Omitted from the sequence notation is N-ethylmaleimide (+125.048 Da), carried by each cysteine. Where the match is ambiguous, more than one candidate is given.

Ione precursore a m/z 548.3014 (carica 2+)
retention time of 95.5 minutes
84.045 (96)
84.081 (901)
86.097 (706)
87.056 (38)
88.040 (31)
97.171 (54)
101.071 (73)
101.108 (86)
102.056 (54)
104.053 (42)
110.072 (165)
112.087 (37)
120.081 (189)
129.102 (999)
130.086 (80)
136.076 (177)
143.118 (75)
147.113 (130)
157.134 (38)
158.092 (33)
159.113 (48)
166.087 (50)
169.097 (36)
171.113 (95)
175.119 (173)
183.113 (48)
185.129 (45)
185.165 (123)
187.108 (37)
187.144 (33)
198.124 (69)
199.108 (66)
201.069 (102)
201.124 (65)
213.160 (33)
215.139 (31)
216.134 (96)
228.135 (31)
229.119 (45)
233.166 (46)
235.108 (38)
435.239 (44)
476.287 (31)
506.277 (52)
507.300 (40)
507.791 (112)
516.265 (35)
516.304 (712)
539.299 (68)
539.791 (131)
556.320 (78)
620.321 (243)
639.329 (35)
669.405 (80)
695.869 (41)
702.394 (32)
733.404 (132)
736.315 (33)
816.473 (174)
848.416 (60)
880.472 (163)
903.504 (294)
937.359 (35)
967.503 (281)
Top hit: KSFLNAIM[Oxidation]R (0.90); else KSFLNSIMR (0.10)
Another sequence also explains some of the peaks.
Modifications: oxidation on M8 | Monoisotopic mass: 1094.5907 Da | Intensity explained: 60% | Bonds covered: 7 of 8 | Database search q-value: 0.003 | From protein: Chromodomain-helicase-DNA-binding protein Mi-2 homolog (Mi-2, O97159) | Residues the ladder does not order: I7-M8
Peak labels, assuming the first: 84.081 is K-NH3 immonium, 86.097 is L/I immonium, 87.056 is N immonium, 101.108 is a1, 104.053 is M immonium, 112.087 is R-NH3 immonium, 120.081 is F immonium, 158.092 is y1-NH3, 175.119 is y1, 198.124 is b2-H2O, 199.108 is b2-NH3, 216.134 is b2, 435.239 is y3, 476.287 is b4, 506.277 is y4, 516.304 is prec-CH4SO^2, 539.299 is prec-H2O^2, 539.791 is prec-NH3^2, 556.320 is y5-CH4SO, 620.321 is y5, 669.405 is y6-CH4SO, 733.404 is y6, 816.473 is y7-CH4SO, 880.472 is y7, 903.504 is y8-CH4SO, 967.503 is y8

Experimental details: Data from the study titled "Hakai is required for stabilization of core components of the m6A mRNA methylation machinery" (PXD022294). Organism(s): Drosophila melanogaster. Conditions of this sample: strain: S2R+; material: cells; genotype: control knockdown (lacZ dsRNA). Cleavage enzyme: trypsin. The peptide ions were fragmented by HCD; the mass spectrometer was Q Exactive Plus.